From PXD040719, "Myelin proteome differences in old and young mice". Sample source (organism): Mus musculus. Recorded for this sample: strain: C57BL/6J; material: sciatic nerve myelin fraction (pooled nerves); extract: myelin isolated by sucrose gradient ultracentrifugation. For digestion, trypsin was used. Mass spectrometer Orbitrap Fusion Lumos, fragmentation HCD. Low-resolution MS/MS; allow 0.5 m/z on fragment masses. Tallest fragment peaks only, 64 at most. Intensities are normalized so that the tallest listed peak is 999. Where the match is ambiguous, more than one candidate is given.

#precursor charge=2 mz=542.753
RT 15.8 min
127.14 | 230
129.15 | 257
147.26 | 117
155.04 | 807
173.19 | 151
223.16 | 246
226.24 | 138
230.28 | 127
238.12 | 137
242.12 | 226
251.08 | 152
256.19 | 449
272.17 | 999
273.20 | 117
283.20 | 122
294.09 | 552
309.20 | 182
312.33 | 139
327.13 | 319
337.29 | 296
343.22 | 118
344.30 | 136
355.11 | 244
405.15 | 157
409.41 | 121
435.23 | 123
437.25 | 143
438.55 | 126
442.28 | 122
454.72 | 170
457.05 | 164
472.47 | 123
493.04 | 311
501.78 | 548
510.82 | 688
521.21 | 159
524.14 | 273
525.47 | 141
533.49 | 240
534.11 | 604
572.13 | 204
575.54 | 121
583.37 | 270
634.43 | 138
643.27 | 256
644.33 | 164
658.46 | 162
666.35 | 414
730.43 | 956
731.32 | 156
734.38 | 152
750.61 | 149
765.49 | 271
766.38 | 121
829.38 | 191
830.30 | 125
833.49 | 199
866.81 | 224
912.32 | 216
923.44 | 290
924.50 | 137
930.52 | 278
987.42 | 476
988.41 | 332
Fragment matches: {"y1 +K": 147.26, "y2 +M[Oxidation]": 294.09, "y5 +GYE": 643.27, "y6 +S": 730.43, "y7 +V": 829.38, "y8 +T": 930.52, "y9 +G": 987.42, "b2 +PG": 155.04, "b3 +T": 256.19, "b4 +V": 355.11, "b5 +S": 442.28, "y1-H2O": 129.15, "y3-H2O": 405.15, "b3-H2O": 238.12, "b4-H2O": 337.29, "a2": 127.14, "a4": 327.13, "parent-H2O²⁺": 534.11, "y6 13C": 731.32, "y7 13C": 830.30, "y9 13C": 988.41}
Peptide call: PGTVSGYEM[Oxidation]K
Estimated probability: 0.99
PTMs: oxidation on M9; Elemental formula: C46H73N11O17S; Monoisotopic mass: 1083.4907 Da; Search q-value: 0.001; Source protein: Periaxin (Prx, O55103); Position in protein: 109-118; Residues the ladder does not order: G6-E8